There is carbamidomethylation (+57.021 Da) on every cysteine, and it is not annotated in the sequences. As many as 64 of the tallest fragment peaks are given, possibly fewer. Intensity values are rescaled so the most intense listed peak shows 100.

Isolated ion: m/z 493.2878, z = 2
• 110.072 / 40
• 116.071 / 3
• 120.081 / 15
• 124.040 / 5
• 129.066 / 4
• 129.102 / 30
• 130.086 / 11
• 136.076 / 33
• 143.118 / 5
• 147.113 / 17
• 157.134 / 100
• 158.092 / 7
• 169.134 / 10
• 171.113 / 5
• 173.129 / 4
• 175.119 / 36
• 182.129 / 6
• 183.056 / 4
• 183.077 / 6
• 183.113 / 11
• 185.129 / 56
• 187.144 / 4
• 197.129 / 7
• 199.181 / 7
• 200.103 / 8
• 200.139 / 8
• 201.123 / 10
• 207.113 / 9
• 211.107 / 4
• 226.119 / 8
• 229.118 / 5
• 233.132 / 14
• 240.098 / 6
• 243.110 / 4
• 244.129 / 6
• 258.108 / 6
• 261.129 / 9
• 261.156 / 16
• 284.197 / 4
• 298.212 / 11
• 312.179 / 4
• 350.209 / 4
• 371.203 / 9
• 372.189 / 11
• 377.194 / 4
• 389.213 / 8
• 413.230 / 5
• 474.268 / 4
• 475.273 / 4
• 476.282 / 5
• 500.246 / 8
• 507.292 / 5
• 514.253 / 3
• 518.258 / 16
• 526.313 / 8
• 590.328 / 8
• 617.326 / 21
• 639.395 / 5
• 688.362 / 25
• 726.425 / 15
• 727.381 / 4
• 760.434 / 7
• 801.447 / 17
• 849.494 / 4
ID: AILAVEQNK (99%)
Modified residues: none | Molecular formula: C43H76N12O14 | Mass error: +0.7 ppm | Backbone bonds with an ion: 7 of 8 | Measured neutral mass: 984.561 Da | Residues the ladder does not order: A1-I2
Peaks accounted for: 147.113 (y1), 261.156 (y2), 389.213 (y3), 518.258 (y4), 617.326 (y5), 688.362 (y6), 801.447 (y7), 185.129 (b2), 298.212 (b3), 129.102 (y1-H2O), 130.086 (y1-NH3), 244.129 (y2-NH3), 371.203 (y3-H2O), 372.189 (y3-NH3), 500.246 (y4-H2O), 157.134 (a2), 143.118 (internal AV-CO), 171.113 (internal AV), 201.123 (internal VE-CO), 211.107 (internal VE-H2O), 229.118 (internal VE), 240.098 (internal EQ-H2O), 243.110 (internal QN), 258.108 (internal EQ), 284.197 (internal LAV)

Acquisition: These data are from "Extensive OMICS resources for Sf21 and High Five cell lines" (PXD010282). Species listed for the study: Spodoptera frugiperda and Trichoplusia ni. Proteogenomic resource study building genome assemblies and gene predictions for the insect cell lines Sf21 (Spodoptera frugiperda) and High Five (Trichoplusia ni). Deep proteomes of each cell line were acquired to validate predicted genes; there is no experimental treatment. Experimental condition: strain: Sf21; material: cells; extract: tryptic peptides, high pH reversed-phase prefractionated; method: MaxQuant Andromeda peak list, HCD FTMS. The digestion used trypsin. Charge deconvolution was applied to those fragments whose charge was readable.